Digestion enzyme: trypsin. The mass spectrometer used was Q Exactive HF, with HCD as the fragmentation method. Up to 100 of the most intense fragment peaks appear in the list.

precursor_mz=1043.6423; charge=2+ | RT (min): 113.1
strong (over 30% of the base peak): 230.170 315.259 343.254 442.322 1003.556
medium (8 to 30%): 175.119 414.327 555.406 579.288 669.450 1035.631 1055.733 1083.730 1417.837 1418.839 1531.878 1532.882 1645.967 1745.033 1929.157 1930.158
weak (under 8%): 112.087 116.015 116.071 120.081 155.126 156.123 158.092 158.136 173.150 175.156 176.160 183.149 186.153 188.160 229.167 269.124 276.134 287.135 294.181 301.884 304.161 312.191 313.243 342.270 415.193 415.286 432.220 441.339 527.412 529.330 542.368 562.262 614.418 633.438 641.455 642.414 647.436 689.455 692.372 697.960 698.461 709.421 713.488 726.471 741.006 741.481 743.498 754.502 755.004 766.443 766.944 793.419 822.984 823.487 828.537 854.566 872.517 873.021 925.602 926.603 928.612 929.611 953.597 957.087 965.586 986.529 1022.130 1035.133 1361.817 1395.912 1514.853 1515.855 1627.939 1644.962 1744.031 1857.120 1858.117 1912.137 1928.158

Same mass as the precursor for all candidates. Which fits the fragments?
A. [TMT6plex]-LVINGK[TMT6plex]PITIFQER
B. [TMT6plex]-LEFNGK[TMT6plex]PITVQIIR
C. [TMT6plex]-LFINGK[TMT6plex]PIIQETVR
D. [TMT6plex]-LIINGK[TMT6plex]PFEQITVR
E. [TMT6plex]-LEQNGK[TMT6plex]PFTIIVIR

Best fit: A

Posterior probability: 99%
Ions assigned:
imm(R-NH3) 112.09
imm(F) 120.08
y1-NH3 158.09
y1 175.12
intact tag 230.17
internal FQ 276.13
y2-NH3 287.14
internal PIT-H2O 294.18
y2 304.16
internal PIT 312.19
a1 315.26
b1 343.25
a2 414.33
y3-NH3 415.19
internal GK[TMT6plex] 415.29
y3 432.22
b2 442.32
a3 527.41
internal NGK[TMT6plex] 529.33
b3 555.41
y4-NH3 562.26
y4 579.29
a4 641.46
internal INGK[TMT6plex] 642.41
b8²⁺ 647.44
b4 669.45
y5 692.37
b9²⁺ 697.96
b9²⁺ 13C 698.46
y10²⁺ 709.42
b5 726.47
b10²⁺ 754.50
b10²⁺ 13C 755.00
y11²⁺ 766.44
y11²⁺ 13C 766.94
y6 793.42
y12²⁺ 822.98
y13²⁺ 872.52
y8-NH3 986.53
y8 1003.56
precursor-NH3²⁺ 1035.13
precursor-NH3²⁺ 13C 1035.63
a6 1055.73
b6 1083.73
y10 1417.84
y10 13C 1418.84
y11-NH3 1514.85
y11-NH3 13C 1515.86
y11 1531.88
y11 13C 1532.88
y12-NH3 1627.94
y12 1644.96
y12 13C 1645.97
y13 1744.03
y13 13C 1745.03